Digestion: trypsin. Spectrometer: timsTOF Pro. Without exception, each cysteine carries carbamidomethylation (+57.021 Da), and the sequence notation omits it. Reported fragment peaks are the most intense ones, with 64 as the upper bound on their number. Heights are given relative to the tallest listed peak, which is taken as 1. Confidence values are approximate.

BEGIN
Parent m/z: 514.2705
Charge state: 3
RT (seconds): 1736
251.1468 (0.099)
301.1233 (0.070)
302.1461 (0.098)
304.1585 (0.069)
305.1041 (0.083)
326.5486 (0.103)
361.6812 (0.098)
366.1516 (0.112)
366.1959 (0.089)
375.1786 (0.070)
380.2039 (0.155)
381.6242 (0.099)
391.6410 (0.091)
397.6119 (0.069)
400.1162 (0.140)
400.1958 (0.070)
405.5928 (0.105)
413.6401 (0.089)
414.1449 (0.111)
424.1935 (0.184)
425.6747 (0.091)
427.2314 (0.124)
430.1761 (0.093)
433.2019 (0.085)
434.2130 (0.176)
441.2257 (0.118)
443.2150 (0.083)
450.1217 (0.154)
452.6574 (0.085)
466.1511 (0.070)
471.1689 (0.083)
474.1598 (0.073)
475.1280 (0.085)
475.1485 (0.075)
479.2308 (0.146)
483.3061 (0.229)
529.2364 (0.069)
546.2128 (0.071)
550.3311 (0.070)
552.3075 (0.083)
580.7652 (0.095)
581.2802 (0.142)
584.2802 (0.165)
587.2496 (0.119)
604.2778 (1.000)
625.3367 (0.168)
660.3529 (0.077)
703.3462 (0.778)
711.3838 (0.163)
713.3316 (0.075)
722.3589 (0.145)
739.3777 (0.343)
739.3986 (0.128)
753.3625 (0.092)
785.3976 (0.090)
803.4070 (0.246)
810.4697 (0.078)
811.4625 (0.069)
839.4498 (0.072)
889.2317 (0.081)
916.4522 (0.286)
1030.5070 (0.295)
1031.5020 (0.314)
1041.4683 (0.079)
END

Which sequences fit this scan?
LFIHNNVVYHER
Confidence in the match: 99%
Competing matches: none

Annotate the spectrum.
- 304.1585: y2
- 361.6812: b6-NH3^2
- 400.1958: int(VYH)
- 424.1935: y3-NH3
- 479.2308: int(IHNN)
- 529.2364: int(VYHE)
- 584.2802: y9^2
- 587.2496: y4-NH3
- 604.2778: y4
- 625.3367: b5
- 703.3462: y5
- 711.3838: a6
- 722.3589: b6-NH3
- 739.3777: b6
- 785.3976: y6-NH3
- 916.4522: y7
- 1030.5070: y8
- 1031.5020: y8 M+1

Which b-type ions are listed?
b5 and b6.

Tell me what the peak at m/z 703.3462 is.
The annotation at m/z 703.3462 is y5, which stands for the last 5 residues (VYHER), charge 1+.

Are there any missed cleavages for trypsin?
The peptide contains none.